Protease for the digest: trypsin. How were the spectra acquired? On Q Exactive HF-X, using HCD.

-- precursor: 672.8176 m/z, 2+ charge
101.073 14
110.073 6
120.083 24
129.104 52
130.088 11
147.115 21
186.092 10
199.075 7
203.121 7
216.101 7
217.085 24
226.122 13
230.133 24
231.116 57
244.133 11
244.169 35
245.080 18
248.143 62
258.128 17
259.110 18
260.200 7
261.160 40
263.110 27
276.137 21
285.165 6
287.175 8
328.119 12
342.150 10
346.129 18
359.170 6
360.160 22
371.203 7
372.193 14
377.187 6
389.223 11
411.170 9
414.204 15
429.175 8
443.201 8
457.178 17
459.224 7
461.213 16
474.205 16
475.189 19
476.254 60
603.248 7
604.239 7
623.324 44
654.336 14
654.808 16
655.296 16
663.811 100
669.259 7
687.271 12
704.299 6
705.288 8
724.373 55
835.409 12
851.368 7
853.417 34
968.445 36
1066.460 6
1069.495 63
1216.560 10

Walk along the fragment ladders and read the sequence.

Precursor m/z = 672.8176, charge = 2+, neutral mass = 1343.621 Da.

Stepping through the y ions from the C-terminus, beginning from water plus a proton (19.018):
y1 147.115: +128.097 = K
y2 261.160: +114.045 = N
y3 389.223: +128.063 = Q
y4 476.254: +87.031 = S
y5 623.324: +147.070 = F
y6 724.373: +101.049 = T
y7 853.417: +129.044 = E
y8 968.445: +115.028 = D
y9 1069.495: +101.050 = T
y10 1216.560: +147.065 = F
Final y -> MH+: 128.07 = Q

Start at 1.007 (a proton) and follow the b series from the N-terminus:
b2 276.137: +275.130 = a gap (could be F + Q, or K + M(+15.99), in either order)
b3 377.187: +101.050 = T

Answer: the peptide is QFTDETFSQNK, with calculated mass 1343.599 Da.

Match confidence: 0.99
Assignments: 147.115: y1 +K, 261.160: y2 +N, 389.223: y3 +Q, 476.254: y4 +S, 623.324: y5 +F, 724.373: y6 +T, 853.417: y7 +E, 968.445: y8 +D, 1069.495: y9 +T, 1216.560: y10 +F, 276.137: b2 +QF, 377.187: b3 +T, 129.104: y1-H2O, 130.088: y1-NH3, 244.133: y2-NH3, 372.193: y3-NH3, 459.224: y4-NH3, 835.409: y7-H2O, 258.128: b2-H2O, 259.110: b2-NH3, 360.160: b3-NH3, 474.205: b4-H2O, 475.189: b4-NH3, 603.248: b5-H2O, 604.239: b5-NH3, 704.299: b6-H2O, 705.288: b6-NH3, 851.368: b7-H2O, 1066.460: b9-H2O, 101.073: a1, 248.143: a2, 663.811: precursor-H2O(2+), 199.075: TD-H2O internal, 216.101: SQ internal, 217.085: TD internal, 245.080: DE internal, 328.119: TDE-H2O internal, 346.129: TDE internal, 120.083: immonium F